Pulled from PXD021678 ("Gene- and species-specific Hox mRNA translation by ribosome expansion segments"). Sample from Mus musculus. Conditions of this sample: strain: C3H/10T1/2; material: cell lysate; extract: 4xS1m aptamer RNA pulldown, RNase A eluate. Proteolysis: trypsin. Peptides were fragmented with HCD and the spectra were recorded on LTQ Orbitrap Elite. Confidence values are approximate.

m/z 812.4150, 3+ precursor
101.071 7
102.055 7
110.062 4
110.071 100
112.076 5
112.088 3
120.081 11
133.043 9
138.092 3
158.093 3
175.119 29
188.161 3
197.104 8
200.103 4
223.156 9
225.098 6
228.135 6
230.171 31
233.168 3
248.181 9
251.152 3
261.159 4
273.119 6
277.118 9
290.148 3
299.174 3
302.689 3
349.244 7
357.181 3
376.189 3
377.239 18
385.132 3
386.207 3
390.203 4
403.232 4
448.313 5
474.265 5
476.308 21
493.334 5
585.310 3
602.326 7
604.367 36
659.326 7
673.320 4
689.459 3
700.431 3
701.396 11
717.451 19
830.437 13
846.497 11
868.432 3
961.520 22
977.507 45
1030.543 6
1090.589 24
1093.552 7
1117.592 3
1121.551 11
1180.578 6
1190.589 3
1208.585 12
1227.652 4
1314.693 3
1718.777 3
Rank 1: [+229.1629]-FVQLEDC[+57.0215]SHIFEVQALDR, 99%
Theoretical neutral mass: 2434.2154 Da
Intensity explained: 90%
Bonds covered: 17 of 17
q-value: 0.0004
Protein: NFX1-type zinc finger-containing protein 1 (Znfx1, Q8R151)
Order not fixed by the main ion series: none
Matched peaks:
mz,ion
110.071,imm H
977.507,y8
604.367,b3
230.171,intact tag
175.119,y1
1090.589,y9
961.520,b6
476.308,b2
717.451,b4
377.239,b1
830.437,y7
1208.585,b8
701.396,y6
120.081,imm F
846.497,b5
1121.551,b7
277.118,internal FE
223.156,internal HI-CO
133.043,imm C(cam)
197.104,internal SH-CO
101.071,imm Q
1093.552,a7
602.326,y5
349.244,a1
102.055,imm E
228.135,internal VQ
273.119,y2-NH3
225.098,internal SH
448.313,a2
474.265,y4
1227.652,y10
200.103,internal QA
390.203,internal IFE
673.320,b9^2
261.159,internal IF
403.232,y3
251.152,internal HI
112.088,imm R-NH3
158.093,y1-NH3
689.459,a4
299.174,internal VQA
376.189,internal FEV
385.132,internal C[+57.0215]SH
1314.693,y11
700.431,b4-NH3
386.207,y3-NH3
290.148,y2
233.168,internal IF-CO
1718.777,y14